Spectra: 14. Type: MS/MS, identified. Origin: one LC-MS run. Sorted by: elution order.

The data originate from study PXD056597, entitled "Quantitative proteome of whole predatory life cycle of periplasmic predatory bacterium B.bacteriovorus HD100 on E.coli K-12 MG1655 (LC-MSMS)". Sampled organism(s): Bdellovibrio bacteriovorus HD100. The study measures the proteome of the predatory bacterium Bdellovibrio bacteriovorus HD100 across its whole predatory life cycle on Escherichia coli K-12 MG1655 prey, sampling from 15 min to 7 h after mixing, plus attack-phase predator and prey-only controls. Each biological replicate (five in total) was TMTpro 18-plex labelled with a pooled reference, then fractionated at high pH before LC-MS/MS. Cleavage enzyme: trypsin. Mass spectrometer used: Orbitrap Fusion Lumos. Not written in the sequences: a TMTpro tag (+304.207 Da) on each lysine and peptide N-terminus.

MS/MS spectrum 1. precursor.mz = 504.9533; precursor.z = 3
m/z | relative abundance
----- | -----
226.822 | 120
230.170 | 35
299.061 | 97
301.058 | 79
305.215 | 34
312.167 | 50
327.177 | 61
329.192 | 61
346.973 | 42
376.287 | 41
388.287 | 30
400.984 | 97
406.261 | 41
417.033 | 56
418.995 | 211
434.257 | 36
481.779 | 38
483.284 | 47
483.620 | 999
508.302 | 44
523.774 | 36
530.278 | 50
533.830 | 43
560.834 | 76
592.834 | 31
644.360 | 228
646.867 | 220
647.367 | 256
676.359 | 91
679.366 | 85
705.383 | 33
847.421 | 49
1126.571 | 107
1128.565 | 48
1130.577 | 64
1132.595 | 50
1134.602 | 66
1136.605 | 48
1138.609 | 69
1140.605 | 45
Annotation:
  329.19 y3 +PGR
  483.28 y6^2 +GM(ox)K
  434.26 b1 +E
  592.83 b6^2
  312.17 y3-NH3
  406.26 a1
  483.62 p-CH4SO^3
  305.22 whole tag
Assignment: EGGGM(ox)KPGR
Probability correct: 90%

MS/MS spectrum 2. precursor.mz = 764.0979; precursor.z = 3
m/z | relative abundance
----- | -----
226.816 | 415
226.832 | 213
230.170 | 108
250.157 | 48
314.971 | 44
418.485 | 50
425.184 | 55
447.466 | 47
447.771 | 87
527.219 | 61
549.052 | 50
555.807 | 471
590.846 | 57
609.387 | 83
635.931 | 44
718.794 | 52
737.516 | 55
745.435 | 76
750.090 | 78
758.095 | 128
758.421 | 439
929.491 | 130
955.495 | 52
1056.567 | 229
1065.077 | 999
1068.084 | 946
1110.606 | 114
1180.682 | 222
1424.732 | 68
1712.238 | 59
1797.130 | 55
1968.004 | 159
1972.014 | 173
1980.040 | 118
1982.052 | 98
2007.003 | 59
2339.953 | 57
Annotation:
  609.39 y3 +SAK
  447.77 y5^2 +RE
  1110.61 y7 +SE
  555.81 y7^2
  1424.73 y10 +QAD
  737.52 b1 +K
  1180.68 b5
  590.85 b5^2
  758.10 p-H2O^3
  758.42 p-NH3^3
Assignment: KEQADSERESAK
Probability correct: 90%

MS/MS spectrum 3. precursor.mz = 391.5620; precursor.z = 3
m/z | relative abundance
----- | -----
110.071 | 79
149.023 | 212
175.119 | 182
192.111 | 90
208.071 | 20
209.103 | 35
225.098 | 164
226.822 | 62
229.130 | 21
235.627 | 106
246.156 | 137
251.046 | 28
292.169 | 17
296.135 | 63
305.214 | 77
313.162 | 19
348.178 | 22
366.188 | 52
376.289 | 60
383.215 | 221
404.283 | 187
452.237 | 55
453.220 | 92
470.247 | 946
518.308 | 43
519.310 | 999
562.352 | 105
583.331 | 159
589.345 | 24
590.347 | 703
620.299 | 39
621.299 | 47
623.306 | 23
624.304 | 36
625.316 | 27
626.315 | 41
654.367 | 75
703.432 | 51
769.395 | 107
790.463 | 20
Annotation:
  175.12 y1 +R
  246.16 y2 +A
  383.22 y3 +H
  192.11 y3^2
  470.25 y4 +S
  235.63 y4^2
  583.33 y5 +I
  292.17 y5^2
  654.37 y6 +A
  769.40 y7 +D
  404.28 b1 +V
  519.31 b2 +D
  590.35 b3 +A
  703.43 b4 +I
  790.46 b5 +S
  229.13 y2-NH3
  366.19 y3-NH3
  452.24 y4-H2O
  453.22 y4-NH3
  376.29 a1
  562.35 a3
  209.10 int HA
  225.10 int SH
  296.14 int SHA
  110.07 imm(H)
  305.21 whole tag
Assignment: VDAISHAR
Probability correct: 99%

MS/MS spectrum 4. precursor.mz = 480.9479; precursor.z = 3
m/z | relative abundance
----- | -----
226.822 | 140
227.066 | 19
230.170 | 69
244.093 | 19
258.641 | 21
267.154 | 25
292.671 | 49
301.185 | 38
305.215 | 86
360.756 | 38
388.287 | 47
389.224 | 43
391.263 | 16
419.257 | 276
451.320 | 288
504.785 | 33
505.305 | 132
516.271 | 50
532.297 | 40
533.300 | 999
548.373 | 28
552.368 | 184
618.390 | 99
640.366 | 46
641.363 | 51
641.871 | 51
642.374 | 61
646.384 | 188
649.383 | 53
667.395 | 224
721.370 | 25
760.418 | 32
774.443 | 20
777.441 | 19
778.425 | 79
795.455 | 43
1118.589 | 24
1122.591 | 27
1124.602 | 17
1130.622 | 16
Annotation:
  451.32 y1 +K
  552.37 y2 +T
  667.40 y3 +D
  795.46 y4 +Q
  419.26 b1 +N
  533.30 b2 +N
  646.38 b3 +L
  774.44 b4 +Q
  649.38 y3-H2O
  777.44 y4-H2O
  778.43 y4-NH3
  389.22 y4-H2O^2
  516.27 b2-NH3
  391.26 a1
  505.31 a2
  618.39 a3
  244.09 int QD
  305.22 whole tag
Assignment: NNLQDTK
Probability correct: 99%

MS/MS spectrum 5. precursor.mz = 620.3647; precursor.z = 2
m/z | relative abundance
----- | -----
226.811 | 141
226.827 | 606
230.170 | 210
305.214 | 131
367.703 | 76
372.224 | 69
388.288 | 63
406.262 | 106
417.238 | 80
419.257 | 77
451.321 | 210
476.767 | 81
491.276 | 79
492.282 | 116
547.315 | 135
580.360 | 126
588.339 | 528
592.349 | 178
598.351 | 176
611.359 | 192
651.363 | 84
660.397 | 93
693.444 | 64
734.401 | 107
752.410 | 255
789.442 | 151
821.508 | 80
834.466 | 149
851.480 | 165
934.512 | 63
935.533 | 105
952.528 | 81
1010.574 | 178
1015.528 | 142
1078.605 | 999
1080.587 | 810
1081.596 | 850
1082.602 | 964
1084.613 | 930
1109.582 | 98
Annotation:
  834.47 y8
  406.26 b1 +T
  651.36 b4 +SGT
  752.41 b5 +T
  851.48 b6 +V
  952.53 b7 +T
  372.22 y3-NH3
  734.40 b5-H2O
  934.51 b7-H2O
  611.36 p-H2O^2
  305.21 whole tag
Assignment: TSGTTVTLR
Probability correct: 90%

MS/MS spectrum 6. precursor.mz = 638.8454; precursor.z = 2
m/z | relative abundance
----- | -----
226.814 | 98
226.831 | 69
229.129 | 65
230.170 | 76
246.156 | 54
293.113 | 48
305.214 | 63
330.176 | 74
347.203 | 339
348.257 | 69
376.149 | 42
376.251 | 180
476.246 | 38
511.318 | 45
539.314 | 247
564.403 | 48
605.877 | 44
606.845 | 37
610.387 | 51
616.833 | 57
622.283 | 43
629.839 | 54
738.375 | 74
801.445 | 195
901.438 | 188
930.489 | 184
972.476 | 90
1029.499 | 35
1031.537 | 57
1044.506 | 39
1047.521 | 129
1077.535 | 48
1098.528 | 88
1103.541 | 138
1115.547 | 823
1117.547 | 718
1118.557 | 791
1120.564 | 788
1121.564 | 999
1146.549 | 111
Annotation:
  246.16 y2 +AR
  347.20 y3 +T
  476.25 y4 +E
  738.38 y6 +VY
  901.44 y7 +Y
  376.25 b1 +A
  539.31 b2 +Y
  801.45 b4 +VY
  930.49 b5 +E
  1031.54 b6 +T
  229.13 y2-NH3
  330.18 y3-NH3
  622.28 y5-NH3
  348.26 a1
  511.32 a2
  610.39 a3
  629.84 p-H2O^2
  305.21 whole tag
Assignment: AYVYETAR
Probability correct: 99%

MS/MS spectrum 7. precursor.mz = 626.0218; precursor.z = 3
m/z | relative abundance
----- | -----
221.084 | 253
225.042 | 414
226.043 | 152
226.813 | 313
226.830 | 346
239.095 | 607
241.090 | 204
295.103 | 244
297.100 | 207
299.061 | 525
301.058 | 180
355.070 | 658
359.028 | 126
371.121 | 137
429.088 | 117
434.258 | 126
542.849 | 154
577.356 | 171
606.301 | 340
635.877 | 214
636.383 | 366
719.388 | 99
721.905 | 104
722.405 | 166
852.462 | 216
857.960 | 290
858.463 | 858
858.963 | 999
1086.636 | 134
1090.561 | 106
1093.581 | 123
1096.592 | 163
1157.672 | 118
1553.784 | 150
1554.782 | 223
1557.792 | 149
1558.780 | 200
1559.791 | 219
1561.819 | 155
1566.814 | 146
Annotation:
  1086.64 y7
  1157.67 y8 +A
  635.88 y9^2 +I
  721.91 y11^2 +GD
  434.26 b1 +E
  606.30 b3 +GD
  719.39 b4 +I
  722.41 y11^2 iso1
Assignment: EGDIAGHLKGDR
Probability correct: 90%

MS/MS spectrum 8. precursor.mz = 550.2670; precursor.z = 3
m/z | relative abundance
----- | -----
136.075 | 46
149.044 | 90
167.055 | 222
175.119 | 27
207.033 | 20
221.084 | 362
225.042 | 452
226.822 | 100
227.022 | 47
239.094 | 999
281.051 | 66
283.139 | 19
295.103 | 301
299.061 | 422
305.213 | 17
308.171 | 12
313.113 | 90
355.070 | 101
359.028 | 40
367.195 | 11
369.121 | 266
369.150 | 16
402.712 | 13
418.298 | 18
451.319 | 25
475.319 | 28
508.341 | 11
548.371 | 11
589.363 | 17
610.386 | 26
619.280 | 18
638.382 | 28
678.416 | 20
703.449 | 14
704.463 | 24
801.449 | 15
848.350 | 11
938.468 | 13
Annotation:
  175.12 y1 +R
  619.28 y5
  848.35 y7 +ND
  418.30 b1 +L
  475.32 b2 +G
  638.38 b3 +Y
  801.45 b4 +Y
  610.39 a3
  136.08 imm(Y)
  305.21 whole tag
Assignment: LGYYNDTNDNR
Probability correct: 90%

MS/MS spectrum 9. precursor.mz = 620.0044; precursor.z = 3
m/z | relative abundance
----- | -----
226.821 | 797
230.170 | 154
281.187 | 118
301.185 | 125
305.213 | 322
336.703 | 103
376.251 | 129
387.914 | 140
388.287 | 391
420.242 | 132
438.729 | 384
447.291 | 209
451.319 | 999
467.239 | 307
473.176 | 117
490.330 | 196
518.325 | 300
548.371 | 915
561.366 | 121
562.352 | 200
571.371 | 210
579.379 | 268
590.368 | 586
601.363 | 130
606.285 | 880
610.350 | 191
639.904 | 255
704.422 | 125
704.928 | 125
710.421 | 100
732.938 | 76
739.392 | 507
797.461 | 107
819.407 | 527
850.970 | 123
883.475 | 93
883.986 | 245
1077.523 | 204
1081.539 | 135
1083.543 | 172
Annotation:
  451.32 y1 +K
  548.37 y2 +P
  610.35 b3 +YAA
  739.39 b4 +E
  438.73 b5^2 +H
  467.24 b6^2 +G
  606.29 b8^2 +YD
  473.18 int HGYD
  305.21 whole tag
Assignment: YAAEHGYDVPK
Probability correct: 98%

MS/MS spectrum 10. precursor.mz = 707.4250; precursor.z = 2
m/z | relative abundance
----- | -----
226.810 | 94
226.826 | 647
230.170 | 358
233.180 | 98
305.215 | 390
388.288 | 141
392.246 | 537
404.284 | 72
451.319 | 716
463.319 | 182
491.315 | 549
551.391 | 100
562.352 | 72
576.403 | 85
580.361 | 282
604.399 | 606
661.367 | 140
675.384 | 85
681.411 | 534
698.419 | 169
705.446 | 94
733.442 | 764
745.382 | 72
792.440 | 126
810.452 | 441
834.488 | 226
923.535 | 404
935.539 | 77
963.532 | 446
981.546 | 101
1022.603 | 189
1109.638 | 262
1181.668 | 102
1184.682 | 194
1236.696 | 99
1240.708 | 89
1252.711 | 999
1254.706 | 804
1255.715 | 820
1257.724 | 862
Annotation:
  451.32 y1 +K
  580.36 y2 +E
  681.41 y3 +T
  810.45 y4 +E
  923.54 y5 +I
  1022.60 y6 +V
  392.25 b1 +S
  491.32 b2 +V
  604.40 b3 +I
  733.44 b4 +E
  834.49 b5 +T
  963.53 b6 +E
  562.35 y2-H2O
  792.44 y4-H2O
  463.32 a2
  576.40 a3
  705.45 a4
  935.54 a6
  698.42 p-H2O^2
  305.22 whole tag
Assignment: SVIETEK
Probability correct: 99%

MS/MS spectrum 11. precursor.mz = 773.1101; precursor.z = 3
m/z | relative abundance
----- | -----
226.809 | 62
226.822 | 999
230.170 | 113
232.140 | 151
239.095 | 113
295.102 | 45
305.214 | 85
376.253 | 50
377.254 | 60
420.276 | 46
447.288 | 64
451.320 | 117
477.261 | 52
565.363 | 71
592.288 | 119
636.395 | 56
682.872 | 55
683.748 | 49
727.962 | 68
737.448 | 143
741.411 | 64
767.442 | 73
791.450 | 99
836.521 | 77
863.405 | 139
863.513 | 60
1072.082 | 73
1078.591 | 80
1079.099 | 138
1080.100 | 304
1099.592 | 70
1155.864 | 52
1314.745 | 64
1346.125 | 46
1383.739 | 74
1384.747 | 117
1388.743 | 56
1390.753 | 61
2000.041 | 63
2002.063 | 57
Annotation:
  451.32 y1 +K
  565.36 y2 +N
  636.40 y3 +A
  737.45 y4 +T
  836.52 y5 +V
  727.96 y8^2 +KSV
  863.51 y11^2 +GVD
  477.26 b2 +GD
  592.29 b3 +D
  863.41 b6 +GVD
  741.41 b9^2 +KSV
  682.87 b8-H2O^2
  767.44 p-NH3^3
  305.21 whole tag
Assignment: GDDGVDKSVVTANK
Probability correct: 99%

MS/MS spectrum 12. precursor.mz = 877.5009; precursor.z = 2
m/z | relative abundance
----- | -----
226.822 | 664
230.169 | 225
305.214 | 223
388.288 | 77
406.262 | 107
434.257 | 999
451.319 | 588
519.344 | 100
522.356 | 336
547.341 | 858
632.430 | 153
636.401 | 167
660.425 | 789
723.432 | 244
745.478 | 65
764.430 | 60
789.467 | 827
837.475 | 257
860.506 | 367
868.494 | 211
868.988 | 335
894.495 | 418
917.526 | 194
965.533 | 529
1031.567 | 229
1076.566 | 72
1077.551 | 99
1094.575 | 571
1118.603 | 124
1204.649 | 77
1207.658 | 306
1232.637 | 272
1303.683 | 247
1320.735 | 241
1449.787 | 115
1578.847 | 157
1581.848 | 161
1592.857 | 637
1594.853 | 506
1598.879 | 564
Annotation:
  451.32 y1 +K
  522.36 y2 +A
  636.40 y3 +N
  723.43 y4 +S
  837.48 y5 +N
  894.50 y6 +G
  965.53 y7 +A
  1094.58 y8 +E
  1207.66 y9 +I
  1320.74 y10 +L
  434.26 b1 +E
  547.34 b2 +L
  660.43 b3 +I
  789.47 b4 +E
  860.51 b5 +A
  917.53 b6 +G
  1031.57 b7 +N
  1118.60 b8 +S
  1232.64 b9 +N
  1303.68 b10 +A
  1076.57 y8-H2O
  1077.55 y8-NH3
  406.26 a1
  519.34 a2
  632.43 a3
  1204.65 a9
  868.49 p-H2O^2
  868.99 p-NH3^2
  305.21 whole tag
Assignment: ELIEAGNSNAK
Probability correct: 99%

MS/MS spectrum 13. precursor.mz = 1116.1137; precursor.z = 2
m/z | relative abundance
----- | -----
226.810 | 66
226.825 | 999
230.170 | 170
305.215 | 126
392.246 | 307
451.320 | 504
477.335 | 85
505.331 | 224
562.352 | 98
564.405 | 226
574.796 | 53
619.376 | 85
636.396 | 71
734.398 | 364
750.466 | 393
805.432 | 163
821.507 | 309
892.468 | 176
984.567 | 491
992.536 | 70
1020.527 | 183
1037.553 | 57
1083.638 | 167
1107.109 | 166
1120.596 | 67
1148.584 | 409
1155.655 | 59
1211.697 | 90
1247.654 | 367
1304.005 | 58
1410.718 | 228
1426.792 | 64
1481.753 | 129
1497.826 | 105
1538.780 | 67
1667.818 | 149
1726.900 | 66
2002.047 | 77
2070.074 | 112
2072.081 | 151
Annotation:
  451.32 y1 +K
  564.41 y2 +L
  750.47 y4 +GE
  821.51 y5 +A
  984.57 y6 +Y
  1083.64 y7 +V
  1211.70 y8 +Q
  1426.79 y10 +SQ
  1497.83 y11 +A
  1726.90 y14 +GGD
  392.25 b1 +S
  505.33 b2 +I
  562.35 b3 +G
  619.38 b4 +G
  734.40 b5 +D
  805.43 b6 +A
  892.47 b7 +S
  1020.53 b8 +Q
  1148.58 b9 +Q
  1247.65 b10 +V
  1410.72 b11 +Y
  1481.75 b12 +A
  1538.78 b13 +G
  1667.82 b14 +E
  477.34 a2
  992.54 a8
  1120.60 a9
  1107.11 p-H2O^2
  305.22 whole tag
Assignment: SIGGDASQQVYAGELK
Probability correct: 99%

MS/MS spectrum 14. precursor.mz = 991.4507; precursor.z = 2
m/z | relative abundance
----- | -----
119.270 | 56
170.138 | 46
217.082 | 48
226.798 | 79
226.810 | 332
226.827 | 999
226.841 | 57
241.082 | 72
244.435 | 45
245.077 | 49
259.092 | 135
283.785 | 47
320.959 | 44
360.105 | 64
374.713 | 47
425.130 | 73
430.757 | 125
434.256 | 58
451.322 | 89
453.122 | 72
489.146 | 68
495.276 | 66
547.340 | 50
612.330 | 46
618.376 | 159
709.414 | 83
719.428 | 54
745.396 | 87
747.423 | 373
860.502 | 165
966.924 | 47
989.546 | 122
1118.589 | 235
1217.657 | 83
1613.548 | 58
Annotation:
  434.26 b1 +E
  547.34 b2 +L
  618.38 b3 +A
  747.42 b4 +E
  860.50 b5 +L
  989.55 b6 +E
  1118.59 b7 +E
  1217.66 b8 +V
  259.09 y2-H2O
  489.15 y4-H2O
  719.43 a4
  360.11 int EDD
Assignment: ELAELEEVEEDDEE
Probability correct: 99%